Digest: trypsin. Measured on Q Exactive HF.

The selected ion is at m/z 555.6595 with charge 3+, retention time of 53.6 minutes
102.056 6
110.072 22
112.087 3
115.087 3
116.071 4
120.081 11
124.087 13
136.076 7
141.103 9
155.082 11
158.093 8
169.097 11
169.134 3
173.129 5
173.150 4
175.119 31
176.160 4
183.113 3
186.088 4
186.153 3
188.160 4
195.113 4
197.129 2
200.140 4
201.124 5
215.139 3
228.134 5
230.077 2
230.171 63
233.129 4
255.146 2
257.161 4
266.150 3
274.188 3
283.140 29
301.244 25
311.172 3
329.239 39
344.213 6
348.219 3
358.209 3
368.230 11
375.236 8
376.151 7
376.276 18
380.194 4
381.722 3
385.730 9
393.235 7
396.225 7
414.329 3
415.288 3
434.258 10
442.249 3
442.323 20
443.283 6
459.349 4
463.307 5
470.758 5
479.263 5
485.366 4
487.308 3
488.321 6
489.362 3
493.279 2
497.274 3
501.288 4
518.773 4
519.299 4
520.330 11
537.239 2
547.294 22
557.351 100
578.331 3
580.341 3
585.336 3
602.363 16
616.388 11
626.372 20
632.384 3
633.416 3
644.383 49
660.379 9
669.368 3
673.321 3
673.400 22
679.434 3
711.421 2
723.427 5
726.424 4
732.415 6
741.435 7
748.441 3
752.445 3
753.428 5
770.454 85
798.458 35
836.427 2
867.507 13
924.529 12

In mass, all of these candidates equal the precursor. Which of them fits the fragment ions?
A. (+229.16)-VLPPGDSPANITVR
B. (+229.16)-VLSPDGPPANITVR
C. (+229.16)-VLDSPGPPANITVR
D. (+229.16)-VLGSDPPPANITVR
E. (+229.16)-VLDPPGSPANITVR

Best fit: C

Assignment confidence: almost certain
Peaks accounted for: 112.087 is imm. R-NH3, 141.103 is PA-CO internal, 155.082 is PG internal, 158.093 is y1-NH3, 169.097 is PA internal, 173.129 is TV-CO internal, 175.119 is y1, 183.113 is TV-H2O internal, 186.088 is AN internal, 195.113 is PP internal, 197.129 is IT-H2O internal, 200.140 is NI-CO internal, 201.124 is TV internal, 215.139 is IT internal, 228.134 is NI internal, 230.171 is intact tag, 257.161 is y2-NH3, 266.150 is PPA internal, 274.188 is y2, 283.140 is PAN internal, 301.244 is a1, 329.239 is b1, 358.209 is y3-NH3, 375.236 is y3, 380.194 is PPAN internal, 385.730 is y7²⁺, 396.225 is PANI internal, 414.329 is a2, 434.258 is y8²⁺, 442.323 is b2, 488.321 is y4, 493.279 is PPANI internal, 497.274 is PANIT internal, 557.351 is b3, 585.336 is y5-NH3, 602.363 is y5, 616.388 is a4, 626.372 is b4-H2O, 644.383 is b4, 673.400 is y6, 723.427 is b5-H2O, 741.435 is b5, 752.445 is y7-H2O, 753.428 is y7-NH3, 770.454 is y7, 798.458 is b6, 867.507 is y8, 924.529 is y9